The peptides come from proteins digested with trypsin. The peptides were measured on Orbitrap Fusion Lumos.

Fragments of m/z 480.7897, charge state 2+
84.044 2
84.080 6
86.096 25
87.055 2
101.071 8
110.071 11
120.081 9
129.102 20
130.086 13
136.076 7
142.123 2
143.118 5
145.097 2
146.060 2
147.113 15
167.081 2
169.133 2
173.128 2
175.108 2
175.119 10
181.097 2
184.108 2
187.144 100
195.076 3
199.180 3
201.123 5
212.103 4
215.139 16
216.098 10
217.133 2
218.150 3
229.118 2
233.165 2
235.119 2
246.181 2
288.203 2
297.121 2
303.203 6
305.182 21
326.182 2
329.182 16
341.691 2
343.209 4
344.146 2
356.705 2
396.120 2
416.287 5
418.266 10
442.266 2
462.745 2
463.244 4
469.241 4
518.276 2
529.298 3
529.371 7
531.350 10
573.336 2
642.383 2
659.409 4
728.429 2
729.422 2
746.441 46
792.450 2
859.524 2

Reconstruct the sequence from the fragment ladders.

In neutral form, the 2+ precursor at m/z 480.7897 has a mass of 959.565 Da.

y ladder, starting at 19.018 for water plus a proton, read from the C-terminus:
y1 147.113: +128.095 = K
y2 218.150: +71.037 = A
y3 305.182: +87.032 = S
y4 418.266: +113.084 = L/I
y5 531.350: +113.084 = L/I
y6 659.409: +128.059 = Q
y7 746.441: +87.032 = S
y8 859.524: +113.083 = L/I
Step from the last y ion to MH+: 101.05 = T

TLSQLISAK, calculated mass 959.565 Da, is the peptide that was matched. The masses do not tell L from I, so that choice is not read from the ladders.

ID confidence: 99%
Peak labels:
y1 147.11
y2 218.15
y3 305.18
y4 418.27
y5 531.35
y6 659.41
y7 746.44
y8 859.52
b2 215.14
y1-18 129.10
y1-17 130.09
y2-17 201.12
y6-17 642.38
y7-18 728.43
a2 187.14
internal-SQ 216.10
internal-LSQ 329.18
internal-LSQL 442.27
Q-17 immonium 84.04
K-17 immonium 84.08
L/I immonium 86.10
Q immonium 101.07